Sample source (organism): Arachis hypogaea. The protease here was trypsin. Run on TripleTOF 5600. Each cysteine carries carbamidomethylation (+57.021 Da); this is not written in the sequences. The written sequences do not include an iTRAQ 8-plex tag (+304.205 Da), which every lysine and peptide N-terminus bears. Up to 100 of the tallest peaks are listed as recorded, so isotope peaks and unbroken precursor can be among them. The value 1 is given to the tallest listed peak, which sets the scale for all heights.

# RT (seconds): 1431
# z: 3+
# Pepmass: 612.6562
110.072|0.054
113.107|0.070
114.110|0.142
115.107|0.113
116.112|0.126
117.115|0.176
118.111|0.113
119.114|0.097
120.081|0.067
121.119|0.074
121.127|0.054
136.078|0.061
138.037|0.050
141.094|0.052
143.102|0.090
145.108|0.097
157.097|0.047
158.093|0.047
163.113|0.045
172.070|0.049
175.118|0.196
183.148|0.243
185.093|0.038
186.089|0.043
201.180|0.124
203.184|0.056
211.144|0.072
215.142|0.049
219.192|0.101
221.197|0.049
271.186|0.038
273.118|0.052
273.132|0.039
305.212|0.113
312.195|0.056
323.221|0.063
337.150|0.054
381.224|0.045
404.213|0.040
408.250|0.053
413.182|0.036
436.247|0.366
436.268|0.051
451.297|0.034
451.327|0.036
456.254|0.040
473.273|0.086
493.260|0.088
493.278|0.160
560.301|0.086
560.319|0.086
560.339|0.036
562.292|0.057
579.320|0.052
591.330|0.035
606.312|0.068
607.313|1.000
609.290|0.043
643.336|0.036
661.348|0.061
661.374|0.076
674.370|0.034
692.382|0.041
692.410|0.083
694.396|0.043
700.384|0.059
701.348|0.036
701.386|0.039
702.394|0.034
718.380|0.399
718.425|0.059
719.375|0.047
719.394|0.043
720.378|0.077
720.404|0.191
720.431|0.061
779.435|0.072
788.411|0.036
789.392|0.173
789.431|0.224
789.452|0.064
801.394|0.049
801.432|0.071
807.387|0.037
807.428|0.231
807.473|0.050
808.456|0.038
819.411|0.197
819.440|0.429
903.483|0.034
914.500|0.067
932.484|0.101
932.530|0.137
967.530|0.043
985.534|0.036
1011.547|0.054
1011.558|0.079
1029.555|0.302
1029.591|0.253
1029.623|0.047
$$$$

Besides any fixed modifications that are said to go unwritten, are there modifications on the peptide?
None to report.

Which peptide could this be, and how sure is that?
MGNLSPLTGTSGQIR
Assignment confidence: probable

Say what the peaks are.
607.313	b3
819.440	y8
718.380	y7
436.247	b1
1029.555	y10
183.148	int PL-28
807.428	b5
789.431	b5-18
175.118	y1
720.404	b4
117.115	tag reporter
493.278	b2
114.110	tag reporter
932.530	y9
116.112	tag reporter
305.212	whole tag
118.111	tag reporter
115.107	tag reporter
119.114	tag reporter
473.273	y4
560.319	y5
692.410	a4
1011.558	y10-18
661.374	y6
121.119	tag reporter
779.435	a5
211.144	int PL
801.432	y8-18
113.107	tag reporter
914.500	y9-18
700.384	y7-18
312.195	int PLT
408.250	a1
273.118	int SGQ
579.320	a3
172.070	int GN
215.142	int LT
158.093	y1-17
719.375	y7 13C
157.097	int SP-28
186.089	int GQ
719.394	y7 13C
692.382	y14-17^2
456.254	y4-17
701.386	y7-18 13C
271.186	y2-17
185.093	int SP
643.336	y6-18
701.348	y7-17
702.394	y7-18 13C2